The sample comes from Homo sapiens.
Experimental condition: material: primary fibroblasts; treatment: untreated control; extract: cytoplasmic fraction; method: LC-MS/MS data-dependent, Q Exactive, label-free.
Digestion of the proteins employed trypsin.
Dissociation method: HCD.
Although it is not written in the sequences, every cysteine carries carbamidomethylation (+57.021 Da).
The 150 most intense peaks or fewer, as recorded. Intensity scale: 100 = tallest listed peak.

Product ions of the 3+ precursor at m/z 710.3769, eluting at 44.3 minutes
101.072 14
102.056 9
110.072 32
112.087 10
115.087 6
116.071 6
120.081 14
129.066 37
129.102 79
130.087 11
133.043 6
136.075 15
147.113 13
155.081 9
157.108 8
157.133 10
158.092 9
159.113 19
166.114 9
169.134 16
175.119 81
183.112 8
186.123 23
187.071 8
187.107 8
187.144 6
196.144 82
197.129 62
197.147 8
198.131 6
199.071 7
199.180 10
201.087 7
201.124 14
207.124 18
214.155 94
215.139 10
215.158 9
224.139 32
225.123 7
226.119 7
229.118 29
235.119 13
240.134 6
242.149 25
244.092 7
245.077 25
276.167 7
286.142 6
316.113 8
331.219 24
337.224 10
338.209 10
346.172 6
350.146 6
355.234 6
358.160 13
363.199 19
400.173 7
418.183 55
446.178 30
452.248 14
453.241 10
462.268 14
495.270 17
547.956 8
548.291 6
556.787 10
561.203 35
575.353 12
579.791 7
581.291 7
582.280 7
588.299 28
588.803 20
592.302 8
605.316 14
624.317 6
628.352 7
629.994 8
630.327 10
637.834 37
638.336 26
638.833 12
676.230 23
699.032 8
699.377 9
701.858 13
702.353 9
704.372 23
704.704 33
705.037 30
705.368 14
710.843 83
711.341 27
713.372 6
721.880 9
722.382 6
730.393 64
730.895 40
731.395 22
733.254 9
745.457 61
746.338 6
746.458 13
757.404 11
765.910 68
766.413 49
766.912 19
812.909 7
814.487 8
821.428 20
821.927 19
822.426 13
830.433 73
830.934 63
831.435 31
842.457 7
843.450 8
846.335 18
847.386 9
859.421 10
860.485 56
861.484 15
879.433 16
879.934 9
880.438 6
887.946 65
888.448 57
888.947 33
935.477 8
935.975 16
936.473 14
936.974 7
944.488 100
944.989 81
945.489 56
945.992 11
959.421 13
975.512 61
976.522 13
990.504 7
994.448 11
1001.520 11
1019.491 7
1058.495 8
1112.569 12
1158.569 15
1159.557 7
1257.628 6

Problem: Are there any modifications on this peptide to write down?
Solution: The answer is no.

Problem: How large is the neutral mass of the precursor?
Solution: Taking the proton mass 1.00728 off the m/z and then multiplying by 3 gives 2128.109 Da.

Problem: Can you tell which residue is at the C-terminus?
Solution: Arginine, R.

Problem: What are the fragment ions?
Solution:
y_1 +R: 175.119
y_2 +R: 331.219
y_2++: 166.114
y_8++: 495.270
y_10++ +GE: 588.299
y_11++ +V: 637.834
y_13++ +GK: 730.393
y_14++ +A: 765.910
y_15++ +E: 830.433
y_16++ +D: 887.946
y_16+++: 592.302
y_17++ +L: 944.488
y_17+++: 629.994
b_2 +QI: 242.149
b_3 +L: 355.234
y_1-H2O: 157.108
y_1-NH3: 158.092
y_5-NH3: 628.352
y_7-NH3: 859.421
y_10-NH3: 1158.569
y_10-NH3++: 579.791
y_11-NH3: 1257.628
y_13-NH3++: 721.880
y_14-NH3++: 757.404
y_15-H2O++: 821.428
y_16-NH3++: 879.433
y_17-H2O++: 935.477
y_17-NH3++: 935.975
b_2-H2O: 224.139
b_2-NH3: 225.123
b_3-H2O: 337.224
b_3-NH3: 338.209
b_4-H2O: 452.248
b_5-H2O: 581.291
b_5-NH3: 582.280
a_1: 101.072
a_2: 214.155
parent-H2O+++: 704.372
parent-NH3+++: 704.704
internal AG: 129.066
internal GK: 186.123
internal GE: 187.071
internal EA: 201.087
internal LD-CO: 201.124
internal LD: 229.118
internal DE: 245.077
internal DEA: 316.113
internal LDE: 358.160
imm E: 102.056
imm R-NH3: 112.087
imm C(cam): 133.043
a_2 13C: 215.158
y_10++ 13C: 588.803
y_17+++ 13C: 630.327
y_11++ 13C: 638.336
y_11++ 13C2: 638.833
parent-NH3+++ 13C: 705.037
parent-NH3+++ 13C2: 705.368
y_13-NH3++ 13C: 722.382
y_13++ 13C: 730.895
y_13++ 13C2: 731.395
y_14++ 13C: 766.413
y_14++ 13C2: 766.912
y_15-H2O++ 13C: 821.927
y_15-H2O++ 13C2: 822.426
y_15++ 13C: 830.934
y_15++ 13C2: 831.435
y_16-NH3++ 13C: 879.934
y_16-NH3++ 13C2: 880.438
y_16++ 13C: 888.448
y_16++ 13C2: 888.947
y_17-NH3++ 13C: 936.473
y_17-NH3++ 13C2: 936.974
y_17++ 13C: 944.989
y_17++ 13C2: 945.489
y_17++ 13C3: 945.992

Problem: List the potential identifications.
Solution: QILDEAGKVGELCAGKERR
Estimated confidence: 99%